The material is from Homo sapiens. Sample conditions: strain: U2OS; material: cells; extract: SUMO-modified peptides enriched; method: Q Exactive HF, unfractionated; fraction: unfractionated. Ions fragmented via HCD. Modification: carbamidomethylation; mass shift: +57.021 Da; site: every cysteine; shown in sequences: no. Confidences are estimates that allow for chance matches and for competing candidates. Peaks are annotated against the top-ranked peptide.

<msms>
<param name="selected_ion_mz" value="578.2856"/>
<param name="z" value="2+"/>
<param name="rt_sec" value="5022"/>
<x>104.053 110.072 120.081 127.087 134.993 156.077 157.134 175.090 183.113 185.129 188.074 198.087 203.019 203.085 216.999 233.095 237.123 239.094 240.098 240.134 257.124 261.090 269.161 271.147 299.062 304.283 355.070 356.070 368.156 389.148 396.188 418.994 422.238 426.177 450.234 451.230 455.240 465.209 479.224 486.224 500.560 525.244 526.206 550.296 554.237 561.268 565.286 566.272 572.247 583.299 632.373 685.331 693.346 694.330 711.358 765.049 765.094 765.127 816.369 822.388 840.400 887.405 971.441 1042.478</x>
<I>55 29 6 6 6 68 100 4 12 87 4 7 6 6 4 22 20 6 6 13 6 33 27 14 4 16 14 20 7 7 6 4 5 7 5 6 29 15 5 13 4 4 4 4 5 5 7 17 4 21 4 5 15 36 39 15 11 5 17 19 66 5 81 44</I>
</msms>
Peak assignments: imm(M) 104.05; imm(H) 110.07; y1 156.08; a2 157.13; AM-CO internal 175.09; b2 185.13; AM internal 203.09; ME-CO internal 233.10; QQ internal 257.12; ME internal 261.09; y2 269.16; MEQ internal 389.15; y3 455.24; y7++ 486.22; y4-H2O 565.29; y4-NH3 566.27; EQQW internal 572.25; y4 583.30; y5-NH3 694.33; y5 711.36; y6-H2O 822.39; y6 840.40; b7 887.41; y7 971.44; y8 1042.48
Best candidate: LAMEQQWLH
How sure: confident, 99%
Modifications: none | Chemical formula: C52H78N14O14S | Theoretical neutral mass: 1154.5543 Da | Error: +2.1 ppm | Bond coverage: 8 of 8 | Protein's organism: Homo sapiens